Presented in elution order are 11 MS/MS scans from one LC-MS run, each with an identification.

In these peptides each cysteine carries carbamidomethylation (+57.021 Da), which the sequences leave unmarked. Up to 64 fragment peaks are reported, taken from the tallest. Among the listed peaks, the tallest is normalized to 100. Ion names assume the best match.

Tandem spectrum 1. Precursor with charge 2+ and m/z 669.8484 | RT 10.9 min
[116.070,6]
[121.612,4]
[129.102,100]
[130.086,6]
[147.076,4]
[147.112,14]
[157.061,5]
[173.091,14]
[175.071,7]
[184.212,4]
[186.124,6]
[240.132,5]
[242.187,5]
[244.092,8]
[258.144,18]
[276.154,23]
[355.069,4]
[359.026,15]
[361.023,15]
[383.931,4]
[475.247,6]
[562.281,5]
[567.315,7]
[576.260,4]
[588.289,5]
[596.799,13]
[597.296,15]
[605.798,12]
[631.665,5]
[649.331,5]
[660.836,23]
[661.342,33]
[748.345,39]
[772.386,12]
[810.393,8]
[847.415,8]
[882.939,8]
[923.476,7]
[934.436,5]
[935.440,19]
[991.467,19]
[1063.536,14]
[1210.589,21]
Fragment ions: [(129.102, "y(1)-H2O"), (130.086, "y(1)-NH3"), (147.112, "y(1)"), (186.124, "b(2)"), (244.092, "int(NE)"), (258.144, "y(2)-H2O"), (276.154, "y(2)"), (567.315, "y(4)"), (588.289, "b(10)-NH3++"), (596.799, "b(10)++"), (597.296, "b(10)++ 13C"), (605.798, "y(10)++"), (660.836, "precursor-H2O++"), (661.342, "precursor-NH3++"), (772.386, "b(7)"), (810.393, "y(6)"), (923.476, "y(7)"), (935.440, "b(8)"), (1063.536, "b(9)"), (1210.589, "y(10)")]
Leading candidate: KGTEINEYKEK
Estimated confidence: 99%
Other possibilities: nothing close
Share of listed intensity explained: 65%; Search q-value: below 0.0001; Organism: Nasonia vitripennis; Observed mass: 1337.682 Da

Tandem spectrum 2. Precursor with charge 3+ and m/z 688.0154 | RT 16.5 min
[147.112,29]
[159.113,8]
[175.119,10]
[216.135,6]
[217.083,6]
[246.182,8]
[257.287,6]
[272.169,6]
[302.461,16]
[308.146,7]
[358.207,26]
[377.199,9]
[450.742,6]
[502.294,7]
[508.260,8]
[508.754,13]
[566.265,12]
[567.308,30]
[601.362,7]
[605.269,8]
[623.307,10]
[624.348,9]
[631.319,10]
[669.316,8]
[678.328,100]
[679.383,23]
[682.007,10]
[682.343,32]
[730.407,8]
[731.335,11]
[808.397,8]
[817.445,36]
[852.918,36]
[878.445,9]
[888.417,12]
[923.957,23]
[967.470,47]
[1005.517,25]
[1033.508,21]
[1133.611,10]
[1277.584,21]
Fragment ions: [(147.112, "y(1)"), (216.135, "b(2)"), (217.083, "int(ES)"), (246.182, "y(2)"), (358.207, "b(4)"), (450.742, "b(9)++"), (502.294, "y(4)"), (508.260, "y(9)-H2O++"), (508.754, "y(9)-NH3++"), (601.362, "y(5)"), (623.307, "b(12)++"), (682.007, "precursor-H2O+++"), (682.343, "precursor-NH3+++"), (730.407, "y(6)"), (731.335, "b(14)++"), (817.445, "y(7)"), (852.918, "y(15)++"), (923.957, "y(17)++"), (967.470, "y(18)++"), (1033.508, "y(9)"), (1277.584, "y(11)")]
Leading candidate: KSAAPTTKDESESEVQQVK
Estimated confidence: 99%
Other possibilities: nothing close
Share of listed intensity explained: 53%; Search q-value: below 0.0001; Organism: Nasonia vitripennis; Observed mass: 2061.024 Da

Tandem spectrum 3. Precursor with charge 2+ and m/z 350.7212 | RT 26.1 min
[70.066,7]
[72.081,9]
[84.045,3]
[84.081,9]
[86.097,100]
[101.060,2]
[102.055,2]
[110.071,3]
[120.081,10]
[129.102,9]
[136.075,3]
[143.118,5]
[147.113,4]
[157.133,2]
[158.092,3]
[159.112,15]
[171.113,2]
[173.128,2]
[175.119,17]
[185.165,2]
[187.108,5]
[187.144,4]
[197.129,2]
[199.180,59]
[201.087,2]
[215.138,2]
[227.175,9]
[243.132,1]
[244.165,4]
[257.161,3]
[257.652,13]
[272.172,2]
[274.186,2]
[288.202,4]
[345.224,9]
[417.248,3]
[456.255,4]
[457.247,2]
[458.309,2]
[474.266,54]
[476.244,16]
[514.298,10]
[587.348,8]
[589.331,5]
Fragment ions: [(84.045, "Q-NH3 immonium"), (84.081, "K-NH3 immonium"), (86.097, "L/I immonium"), (129.102, "y(1)-H2O"), (143.118, "int(LG-CO)"), (147.113, "y(1)"), (171.113, "int(LG)"), (199.180, "a(2)"), (227.175, "b(2)"), (257.161, "y(2)-H2O"), (417.248, "y(4)"), (474.266, "y(5)"), (587.348, "y(6)")]
Leading candidate: LLGAAQK
Estimated confidence: 99%
Other possibilities: nothing close
Share of listed intensity explained: 62%; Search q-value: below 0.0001; Organism: Nasonia vitripennis; Observed mass: 699.428 Da

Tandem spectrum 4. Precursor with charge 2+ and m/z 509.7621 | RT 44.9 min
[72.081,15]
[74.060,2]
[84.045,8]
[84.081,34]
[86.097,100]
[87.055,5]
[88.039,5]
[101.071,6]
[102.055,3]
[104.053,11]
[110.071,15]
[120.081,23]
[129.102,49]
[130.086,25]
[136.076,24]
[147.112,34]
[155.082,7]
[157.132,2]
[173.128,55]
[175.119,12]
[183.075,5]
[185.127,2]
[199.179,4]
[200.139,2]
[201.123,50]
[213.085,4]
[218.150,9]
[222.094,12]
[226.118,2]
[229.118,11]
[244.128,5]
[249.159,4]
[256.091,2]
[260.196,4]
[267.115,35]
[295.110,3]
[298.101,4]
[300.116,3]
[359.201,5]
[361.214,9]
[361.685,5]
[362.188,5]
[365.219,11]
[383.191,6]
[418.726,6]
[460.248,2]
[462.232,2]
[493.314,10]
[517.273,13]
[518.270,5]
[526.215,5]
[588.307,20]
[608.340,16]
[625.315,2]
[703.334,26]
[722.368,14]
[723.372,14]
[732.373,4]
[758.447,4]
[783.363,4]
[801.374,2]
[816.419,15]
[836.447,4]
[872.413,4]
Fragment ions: [(84.045, "a(1)"), (84.081, "K-NH3 immonium"), (86.097, "L/I immonium"), (88.039, "D immonium"), (101.071, "Q immonium"), (120.081, "F immonium"), (129.102, "y(1)-H2O"), (130.086, "y(1)-NH3"), (147.112, "y(1)"), (155.082, "a(2)"), (183.075, "b(2)"), (200.139, "y(2)-H2O"), (201.123, "y(2)-NH3"), (218.150, "y(2)"), (229.118, "int(DL)"), (244.128, "int(DK)"), (298.101, "b(3)"), (361.214, "y(6)++"), (365.219, "y(3)"), (418.726, "y(7)++"), (462.232, "int(DKFA)"), (493.314, "y(4)"), (526.215, "b(5)"), (608.340, "y(5)"), (783.363, "b(7)-H2O"), (801.374, "b(7)"), (836.447, "y(7)"), (872.413, "b(8)")]
Leading candidate: [-17.0265]-QADLDKFAK
Estimated confidence: 99%
Other possibilities: nothing close
Share of listed intensity explained: 55%; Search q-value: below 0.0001; Organism: Nasonia vitripennis; Observed mass: 1017.510 Da

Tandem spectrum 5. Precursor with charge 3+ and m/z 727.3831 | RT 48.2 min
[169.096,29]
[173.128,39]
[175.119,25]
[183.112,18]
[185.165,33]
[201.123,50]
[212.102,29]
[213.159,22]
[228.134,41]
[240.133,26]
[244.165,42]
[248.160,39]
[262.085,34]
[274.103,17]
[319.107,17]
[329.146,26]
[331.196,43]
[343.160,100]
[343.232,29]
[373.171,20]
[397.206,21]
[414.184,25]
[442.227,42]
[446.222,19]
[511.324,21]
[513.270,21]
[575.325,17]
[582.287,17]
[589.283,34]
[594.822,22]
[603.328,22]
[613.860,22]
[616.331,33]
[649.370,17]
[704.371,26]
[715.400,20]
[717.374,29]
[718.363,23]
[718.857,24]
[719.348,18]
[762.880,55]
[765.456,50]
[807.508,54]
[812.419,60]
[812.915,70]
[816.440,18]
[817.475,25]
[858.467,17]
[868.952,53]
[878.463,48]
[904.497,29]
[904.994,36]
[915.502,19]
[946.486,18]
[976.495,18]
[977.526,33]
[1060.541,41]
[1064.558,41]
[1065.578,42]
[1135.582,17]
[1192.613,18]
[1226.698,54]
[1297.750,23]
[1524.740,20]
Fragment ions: [(173.128, "a(2)"), (183.112, "b(2)-H2O"), (201.123, "b(2)"), (240.133, "b(3)-H2O"), (248.160, "y(2)"), (274.103, "int(TGD)"), (373.171, "b(4)"), (397.206, "int(EVAP)"), (582.287, "int(PNAEVA)"), (589.283, "y(5)"), (613.860, "y(11)++"), (649.370, "y(12)++"), (717.374, "y(6)"), (816.440, "y(7)"), (904.497, "y(17)++"), (904.994, "y(17)++ 13C"), (915.502, "y(8)"), (1226.698, "y(11)"), (1297.750, "y(12)")]
Leading candidate: VTGDPNAEVAPTIVVKPEDTK
Estimated confidence: 90%
Other possibilities: nothing close
Share of listed intensity explained: 26%; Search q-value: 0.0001; Observed mass: 2179.127 Da
Probably mixed in: M[+15.9949]NGASVYVGIDPSK [z=2] - b(2) 262.085, b(3) 319.107, y(3) 331.196, y(4) 446.222, y(6) 616.331, y(7) 715.400, y(8) 878.463, y(9) 977.526, y(10) 1064.558, y(12) 1192.613

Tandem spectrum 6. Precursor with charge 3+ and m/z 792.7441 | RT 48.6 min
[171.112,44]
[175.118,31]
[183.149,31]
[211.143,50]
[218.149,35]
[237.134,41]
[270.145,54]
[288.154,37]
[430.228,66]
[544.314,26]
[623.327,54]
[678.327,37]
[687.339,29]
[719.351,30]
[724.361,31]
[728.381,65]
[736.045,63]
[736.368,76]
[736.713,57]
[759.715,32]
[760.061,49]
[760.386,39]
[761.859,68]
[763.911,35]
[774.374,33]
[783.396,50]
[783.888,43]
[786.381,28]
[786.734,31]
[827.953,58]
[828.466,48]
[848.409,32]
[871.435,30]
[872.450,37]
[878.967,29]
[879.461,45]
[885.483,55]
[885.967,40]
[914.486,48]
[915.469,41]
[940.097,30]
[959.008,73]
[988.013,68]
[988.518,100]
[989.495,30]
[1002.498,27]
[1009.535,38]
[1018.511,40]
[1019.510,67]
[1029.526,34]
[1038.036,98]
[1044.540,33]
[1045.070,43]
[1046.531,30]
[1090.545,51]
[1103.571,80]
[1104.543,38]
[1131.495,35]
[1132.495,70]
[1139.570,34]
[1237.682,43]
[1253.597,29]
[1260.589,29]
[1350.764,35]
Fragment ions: [(171.112, "b(2)"), (175.118, "y(1)"), (544.314, "y(5)"), (736.045, "y(21)+++"), (763.911, "y(15)++"), (786.734, "precursor-H2O+++"), (827.953, "y(16)++"), (885.483, "y(17)++"), (959.008, "y(18)++"), (1002.498, "y(10)"), (1009.535, "y(19)++"), (1029.526, "y(20)-NH3++"), (1038.036, "y(20)++"), (1090.545, "b(10)-NH3"), (1103.571, "y(21)++")]
Leading candidate: VAMGTFDKTRPAVACGAVGLAQR
Estimated confidence: 90%
Other possibilities: nothing close
Share of listed intensity explained: 26%; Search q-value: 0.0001; Organism: Nasonia vitripennis; Observed mass: 2375.210 Da

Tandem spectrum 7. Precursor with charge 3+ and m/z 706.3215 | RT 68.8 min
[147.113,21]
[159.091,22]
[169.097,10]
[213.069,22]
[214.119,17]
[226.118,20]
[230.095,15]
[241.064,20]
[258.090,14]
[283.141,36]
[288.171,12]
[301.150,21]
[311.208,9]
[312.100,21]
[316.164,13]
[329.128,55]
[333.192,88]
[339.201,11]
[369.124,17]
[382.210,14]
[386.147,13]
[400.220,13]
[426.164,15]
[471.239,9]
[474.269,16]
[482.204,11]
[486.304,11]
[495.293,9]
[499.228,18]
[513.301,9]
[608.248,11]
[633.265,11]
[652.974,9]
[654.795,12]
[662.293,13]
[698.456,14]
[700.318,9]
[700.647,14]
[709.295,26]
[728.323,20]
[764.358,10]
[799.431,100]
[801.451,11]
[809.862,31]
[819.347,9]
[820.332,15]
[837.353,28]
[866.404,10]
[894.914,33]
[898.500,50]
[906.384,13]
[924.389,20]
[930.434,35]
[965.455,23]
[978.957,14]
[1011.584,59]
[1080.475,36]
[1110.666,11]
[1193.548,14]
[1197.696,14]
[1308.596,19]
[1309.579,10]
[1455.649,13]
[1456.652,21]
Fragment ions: [(147.113, "y(1)"), (159.091, "W immonium"), (169.097, "int(PA)"), (226.118, "int(PAG)"), (230.095, "a(2)"), (258.090, "b(2)"), (316.164, "y(2)-NH3"), (329.128, "b(3)"), (333.192, "y(2)"), (339.201, "int(PAGL)"), (386.147, "b(4)"), (426.164, "int(YFD)"), (471.239, "a(5)"), (499.228, "b(5)"), (608.248, "y(4)"), (652.974, "y(16)+++"), (654.795, "y(10)++"), (662.293, "b(6)"), (700.318, "precursor-H2O+++"), (700.647, "precursor-NH3+++"), (709.295, "y(5)"), (728.323, "y(11)++"), (809.862, "y(12)++"), (819.347, "y(6)-H2O"), (820.332, "y(6)-NH3"), (837.353, "y(6)"), (866.404, "y(13)++"), (894.914, "y(14)++"), (906.384, "b(8)-H2O"), (924.389, "b(8)"), (930.434, "y(15)++"), (965.455, "y(7)"), (978.957, "y(16)++"), (1080.475, "y(8)"), (1193.548, "y(9)"), (1308.596, "y(10)"), (1455.649, "y(11)"), (1456.652, "y(11) 13C")]
Leading candidate: CPAGLYFDIDKQTCDWK
Estimated confidence: 99%
Other possibilities: nothing close
Share of listed intensity explained: 58%; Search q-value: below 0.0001; Organism: Nasonia vitripennis; Observed mass: 2115.943 Da

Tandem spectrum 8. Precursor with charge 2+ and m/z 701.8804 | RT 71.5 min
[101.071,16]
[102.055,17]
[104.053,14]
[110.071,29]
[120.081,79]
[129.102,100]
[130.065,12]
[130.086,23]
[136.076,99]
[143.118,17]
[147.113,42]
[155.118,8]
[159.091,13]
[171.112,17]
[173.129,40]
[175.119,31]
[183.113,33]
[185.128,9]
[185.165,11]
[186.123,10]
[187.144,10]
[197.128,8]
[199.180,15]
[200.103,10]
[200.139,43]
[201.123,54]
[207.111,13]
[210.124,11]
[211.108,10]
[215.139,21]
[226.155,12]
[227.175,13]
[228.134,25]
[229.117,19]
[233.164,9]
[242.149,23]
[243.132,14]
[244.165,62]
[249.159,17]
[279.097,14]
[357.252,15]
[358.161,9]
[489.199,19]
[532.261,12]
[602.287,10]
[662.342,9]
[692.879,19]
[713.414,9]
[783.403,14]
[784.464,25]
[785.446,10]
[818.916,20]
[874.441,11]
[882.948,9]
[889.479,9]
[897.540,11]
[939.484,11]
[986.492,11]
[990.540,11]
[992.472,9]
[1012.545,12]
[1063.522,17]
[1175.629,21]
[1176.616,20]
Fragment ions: [(101.071, "a(1)"), (102.055, "E immonium"), (129.102, "y(1)-H2O"), (130.086, "y(1)-NH3"), (136.076, "Y immonium"), (147.113, "y(1)"), (200.139, "a(2)"), (210.124, "b(2)-H2O"), (211.108, "b(2)-NH3"), (226.155, "y(2)-H2O"), (228.134, "b(2)"), (244.165, "y(2)"), (357.252, "y(3)"), (489.199, "b(4)-NH3"), (602.287, "b(5)-NH3"), (692.879, "precursor-H2O++"), (713.414, "y(6)"), (897.540, "y(8)"), (1175.629, "y(10)")]
Leading candidate: QVYDIAQEVLPK
Estimated confidence: 99%
Other possibilities: nothing close
Share of listed intensity explained: 42%; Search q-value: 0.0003; Observed mass: 1401.746 Da

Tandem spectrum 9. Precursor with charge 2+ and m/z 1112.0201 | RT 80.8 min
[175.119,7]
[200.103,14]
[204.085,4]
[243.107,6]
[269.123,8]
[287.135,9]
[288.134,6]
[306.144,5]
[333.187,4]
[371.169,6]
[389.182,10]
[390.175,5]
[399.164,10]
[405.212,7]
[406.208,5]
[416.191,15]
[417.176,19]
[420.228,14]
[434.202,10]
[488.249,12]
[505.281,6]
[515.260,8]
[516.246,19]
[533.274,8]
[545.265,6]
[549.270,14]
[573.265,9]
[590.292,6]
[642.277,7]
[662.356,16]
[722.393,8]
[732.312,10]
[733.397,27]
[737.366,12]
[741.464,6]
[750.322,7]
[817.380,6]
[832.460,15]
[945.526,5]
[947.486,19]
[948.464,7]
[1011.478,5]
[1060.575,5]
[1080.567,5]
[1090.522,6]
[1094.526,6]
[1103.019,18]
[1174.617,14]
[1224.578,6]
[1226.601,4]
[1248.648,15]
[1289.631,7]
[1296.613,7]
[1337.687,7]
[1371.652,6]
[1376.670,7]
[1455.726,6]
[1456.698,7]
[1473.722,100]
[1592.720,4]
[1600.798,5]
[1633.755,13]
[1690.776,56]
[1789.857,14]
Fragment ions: [(200.103, "b(2)"), (269.123, "b(3)-H2O"), (287.135, "b(3)"), (288.134, "int(ASF-H2O)"), (306.144, "int(ASF)"), (405.212, "int(ASFV)"), (406.208, "a(4)"), (416.191, "b(4)-H2O"), (417.176, "b(4)-NH3"), (420.228, "y(3)"), (434.202, "b(4)"), (515.260, "b(5)-H2O"), (516.246, "b(5)-NH3"), (533.274, "b(5)"), (549.270, "y(4)"), (573.265, "b(6)-NH3"), (590.292, "b(6)"), (642.277, "int(PSDNID)"), (662.356, "y(5)"), (732.312, "b(7)-H2O"), (733.397, "y(6)"), (737.366, "y(13)++"), (750.322, "b(7)"), (817.380, "y(14)++"), (832.460, "y(7)"), (947.486, "y(8)"), (1060.575, "y(9)"), (1103.019, "precursor-H2O++"), (1174.617, "y(10)"), (1289.631, "y(11)"), (1376.670, "y(12)"), (1455.726, "y(13)-H2O"), (1456.698, "y(13)-NH3"), (1473.722, "y(13)"), (1633.755, "y(14)"), (1690.776, "y(15)"), (1789.857, "y(16)")]
Leading candidate: QASFVGCPSDNIDVALECLK
Estimated confidence: 99%
Other possibilities: nothing close
Share of listed intensity explained: 75%; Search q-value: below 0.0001; Organism: Nasonia vitripennis; Observed mass: 2222.026 Da

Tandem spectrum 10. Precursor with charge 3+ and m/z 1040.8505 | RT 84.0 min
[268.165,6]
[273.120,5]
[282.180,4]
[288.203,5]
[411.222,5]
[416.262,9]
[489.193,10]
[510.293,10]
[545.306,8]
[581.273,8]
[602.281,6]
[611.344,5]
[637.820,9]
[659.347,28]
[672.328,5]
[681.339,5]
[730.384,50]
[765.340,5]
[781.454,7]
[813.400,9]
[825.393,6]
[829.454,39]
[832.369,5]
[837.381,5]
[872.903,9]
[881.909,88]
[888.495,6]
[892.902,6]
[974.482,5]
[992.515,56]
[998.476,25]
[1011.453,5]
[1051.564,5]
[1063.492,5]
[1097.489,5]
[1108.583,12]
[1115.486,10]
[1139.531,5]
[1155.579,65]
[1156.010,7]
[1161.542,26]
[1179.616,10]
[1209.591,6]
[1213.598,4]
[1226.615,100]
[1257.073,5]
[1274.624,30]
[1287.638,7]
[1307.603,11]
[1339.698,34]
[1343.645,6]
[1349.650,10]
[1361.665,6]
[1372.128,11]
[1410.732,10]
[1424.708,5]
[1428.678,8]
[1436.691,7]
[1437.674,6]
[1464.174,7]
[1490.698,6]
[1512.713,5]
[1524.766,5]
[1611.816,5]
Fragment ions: [(813.400, "b(15)++"), (888.495, "y(9)"), (998.476, "b(20)-NH3++"), (1051.564, "y(10)"), (1097.489, "b(9)-H2O"), (1108.583, "y(11)"), (1115.486, "b(9)"), (1179.616, "y(12)"), (1424.708, "y(15)"), (1437.674, "b(13)-H2O"), (1512.713, "b(14)")]
Leading candidate: IHICSENNFPTAAGLASSAAGYACLAAALAK
Estimated confidence: 90%
Other possibilities: nothing close
Share of listed intensity explained: 11%; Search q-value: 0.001; Organism: Nasonia vitripennis; Observed mass: 3119.530 Da

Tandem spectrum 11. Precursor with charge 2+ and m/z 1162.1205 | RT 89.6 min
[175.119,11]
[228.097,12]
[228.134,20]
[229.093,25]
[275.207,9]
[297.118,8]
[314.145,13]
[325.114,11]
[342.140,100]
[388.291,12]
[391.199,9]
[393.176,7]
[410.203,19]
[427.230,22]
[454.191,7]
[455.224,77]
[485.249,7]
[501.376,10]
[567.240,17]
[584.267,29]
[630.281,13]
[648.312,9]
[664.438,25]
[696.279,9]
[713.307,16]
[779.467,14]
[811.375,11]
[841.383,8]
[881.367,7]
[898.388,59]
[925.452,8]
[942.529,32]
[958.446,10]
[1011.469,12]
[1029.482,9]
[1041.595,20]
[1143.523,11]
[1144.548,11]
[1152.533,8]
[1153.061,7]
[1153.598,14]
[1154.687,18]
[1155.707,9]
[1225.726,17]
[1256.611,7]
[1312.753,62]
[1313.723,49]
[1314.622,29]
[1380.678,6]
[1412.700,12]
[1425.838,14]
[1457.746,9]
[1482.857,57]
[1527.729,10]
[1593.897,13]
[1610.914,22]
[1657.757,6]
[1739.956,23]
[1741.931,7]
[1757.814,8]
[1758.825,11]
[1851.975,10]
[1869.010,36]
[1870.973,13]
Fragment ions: [(228.097, "b(2)"), (228.134, "int(NI)"), (229.093, "int(NN)"), (275.207, "y(2)"), (314.145, "a(3)"), (325.114, "b(3)-NH3"), (342.140, "b(3)"), (388.291, "y(3)"), (427.230, "a(4)"), (455.224, "b(4)"), (501.376, "y(4)"), (567.240, "b(5)-NH3"), (584.267, "b(5)"), (664.438, "y(5)"), (696.279, "b(6)-NH3"), (713.307, "b(6)"), (779.467, "y(6)"), (881.367, "b(8)-NH3"), (898.388, "b(8)"), (942.529, "y(7)"), (1011.469, "b(9)"), (1041.595, "y(8)"), (1153.598, "precursor-NH3++"), (1154.687, "y(9)"), (1225.726, "y(10)"), (1312.753, "y(11)"), (1425.838, "y(12)"), (1482.857, "y(13)"), (1527.729, "b(14)-NH3"), (1593.897, "y(14)-NH3"), (1610.914, "y(14)"), (1739.956, "y(15)"), (1851.975, "y(16)-NH3"), (1869.010, "y(16)")]
Leading candidate: [+42.0106]-ANNIEEQGISALVYDYLLKK
Estimated confidence: 90%
Other possibilities: nothing close
Share of listed intensity explained: 71%; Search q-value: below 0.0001; Organism: Nasonia vitripennis; Observed mass: 2322.226 Da

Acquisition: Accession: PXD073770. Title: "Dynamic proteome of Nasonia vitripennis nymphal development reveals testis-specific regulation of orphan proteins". The sample was obtained from Nasonia vitripennis. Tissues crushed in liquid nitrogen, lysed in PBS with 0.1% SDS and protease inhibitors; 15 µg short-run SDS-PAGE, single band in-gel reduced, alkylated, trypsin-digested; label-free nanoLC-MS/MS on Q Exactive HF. Protein digestion was performed with trypsin. Instrument of acquisition: Q Exactive HF.